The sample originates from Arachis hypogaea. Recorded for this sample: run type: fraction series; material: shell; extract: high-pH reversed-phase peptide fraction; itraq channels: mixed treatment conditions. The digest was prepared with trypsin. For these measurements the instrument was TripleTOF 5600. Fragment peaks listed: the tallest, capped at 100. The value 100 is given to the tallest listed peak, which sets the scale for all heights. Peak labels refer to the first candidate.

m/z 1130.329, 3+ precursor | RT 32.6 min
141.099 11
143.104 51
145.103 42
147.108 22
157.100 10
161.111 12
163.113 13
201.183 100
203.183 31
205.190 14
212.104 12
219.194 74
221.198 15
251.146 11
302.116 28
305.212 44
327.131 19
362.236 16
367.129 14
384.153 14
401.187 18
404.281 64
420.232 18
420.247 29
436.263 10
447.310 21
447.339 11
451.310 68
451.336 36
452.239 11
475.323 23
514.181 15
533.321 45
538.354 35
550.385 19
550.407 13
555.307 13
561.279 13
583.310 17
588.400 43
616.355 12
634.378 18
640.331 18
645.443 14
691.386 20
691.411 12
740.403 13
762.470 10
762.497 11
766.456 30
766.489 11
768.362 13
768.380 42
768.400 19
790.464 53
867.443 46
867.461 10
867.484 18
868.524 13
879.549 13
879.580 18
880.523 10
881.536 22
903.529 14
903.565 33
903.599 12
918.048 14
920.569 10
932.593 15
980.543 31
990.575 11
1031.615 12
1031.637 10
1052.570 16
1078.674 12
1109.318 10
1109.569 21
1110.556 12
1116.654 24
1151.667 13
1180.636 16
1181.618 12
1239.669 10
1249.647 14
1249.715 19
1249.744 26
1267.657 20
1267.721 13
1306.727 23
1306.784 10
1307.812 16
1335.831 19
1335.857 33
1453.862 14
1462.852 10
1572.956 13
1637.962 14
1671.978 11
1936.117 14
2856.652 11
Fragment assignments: 302.116 (int PGM[Oxidation]), 305.212 (tag ion), 401.187 (int PGM[Oxidation]V), 404.281 (b(1)), 451.310 (y(1)), 533.321 (b(2)), 550.385 (y(2)), 616.355 (b(3)-H2O), 634.378 (b(3)), 691.386 (b(4)), 762.470 (y(4)-H2O), 790.464 (b(5)), 868.524 (b(11)(2+)), 881.536 (y(5)), 903.529 (b(6)), 918.048 (b(12)(2+)), 1249.744 (y(9)), 1306.727 (y(10)), 1335.857 (b(7)), 1572.956 (b(10)-CH4SO), 1936.117 (b(13)), 2856.652 (y(22))
Putative peptide: [iTRAQ8plex]-VETGVLK[iTRAQ8plex]PGM[Oxidation]VVTFGPTGLTTEVK[iTRAQ8plex]
How sure: 0.98
Runners-up: none in contention
Mods: an iTRAQ 8-plex tag on the N-terminus, an iTRAQ 8-plex tag on K7, oxidation on M10 and an iTRAQ 8-plex tag on K24
Molecular formula: C132[13C]21H258N35[15N]3O44S
Theoretical neutral mass: 3387.9455 Da
Matched intensity: 28%
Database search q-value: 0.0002
Measured neutral mass: 3387.965 Da
Order not shown by the fragments: P8-V11, P16-L19, T20-E22